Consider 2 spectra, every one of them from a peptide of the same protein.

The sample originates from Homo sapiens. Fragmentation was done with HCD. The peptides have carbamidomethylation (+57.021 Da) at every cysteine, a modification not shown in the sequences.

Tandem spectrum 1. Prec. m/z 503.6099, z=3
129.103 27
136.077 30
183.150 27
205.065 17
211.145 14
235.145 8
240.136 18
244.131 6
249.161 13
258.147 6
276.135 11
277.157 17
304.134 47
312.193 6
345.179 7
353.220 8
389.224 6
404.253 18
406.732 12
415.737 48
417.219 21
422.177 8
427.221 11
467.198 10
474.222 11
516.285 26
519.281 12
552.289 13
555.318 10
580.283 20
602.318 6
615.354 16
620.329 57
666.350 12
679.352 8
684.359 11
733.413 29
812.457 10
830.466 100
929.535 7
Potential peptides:
#1 M[Oxidation]GVIYVPLTDKEK (99%)
Marked peaks: y1-H2O 129.103 | imm Y 136.077 | PL-CO internal 183.150 | b2 205.065 | PL internal 211.145 | b3-CH4SO 240.136 | DK internal 244.131 | IY-CO internal 249.161 | y2-H2O 258.147 | IY internal 277.157 | b3 304.134 | PLT internal 312.193 | TDK internal 345.179 | b4-CH4SO 353.220 | a4 389.224 | y3 404.253 | y7-H2O++ 406.732 | y7++ 415.737 | b4 417.219 | PLTD internal 427.221 | TDKE internal 474.222 | b5-CH4SO 516.285 | y4 519.281 | a5 552.289 | PLTDK internal 555.318 | b5 580.283 | y5-H2O 602.318 | b6-CH4SO 615.354 | y5 620.329 | b6 679.352 | PLTDKE internal 684.359 | y6 733.413 | y7-H2O 812.457 | y7 830.466 | y8 929.535

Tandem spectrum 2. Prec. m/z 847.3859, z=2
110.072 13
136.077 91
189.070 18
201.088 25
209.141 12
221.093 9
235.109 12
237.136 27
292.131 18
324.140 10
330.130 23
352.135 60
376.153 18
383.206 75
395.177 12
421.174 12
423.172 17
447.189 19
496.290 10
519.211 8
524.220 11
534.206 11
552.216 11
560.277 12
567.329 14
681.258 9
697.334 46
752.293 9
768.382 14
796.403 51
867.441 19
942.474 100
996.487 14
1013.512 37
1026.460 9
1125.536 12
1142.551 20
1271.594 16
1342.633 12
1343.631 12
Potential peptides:
#1 MGYAEEAPYDAIHVGA (99%)
Marked peaks: imm H 110.072 | imm Y 136.077 | b2 189.070 | AE internal 201.088 | HV-CO internal 209.141 | GY internal 221.093 | YA internal 235.109 | HV internal 237.136 | GYA internal 292.131 | a3 324.140 | AEE internal 330.130 | b3 352.135 | PYD internal 376.153 | y4 383.206 | a4 395.177 | GYAE internal 421.174 | b4 423.172 | APYD internal 447.189 | y5 496.290 | a5 524.220 | b5-H2O 534.206 | b5 552.216 | PYDAI internal 560.277 | y6 567.329 | b6 681.258 | PYDAIH internal 697.334 | b7 752.293 | y9 942.474 | y10 1013.512 | y11 1142.551 | y12 1271.594 | y13 1342.633 | y13 isotope 1343.631

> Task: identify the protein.
Protein-L-isoaspartate(D-aspartate) O-methyltransferase (PCMT1, P22061).

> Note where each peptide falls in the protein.
MGYAEEAPYDAIHVGA (145-160), MGVIYVPLTDKEK (209-221).

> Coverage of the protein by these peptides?
Coverage 13% (29/227 residues).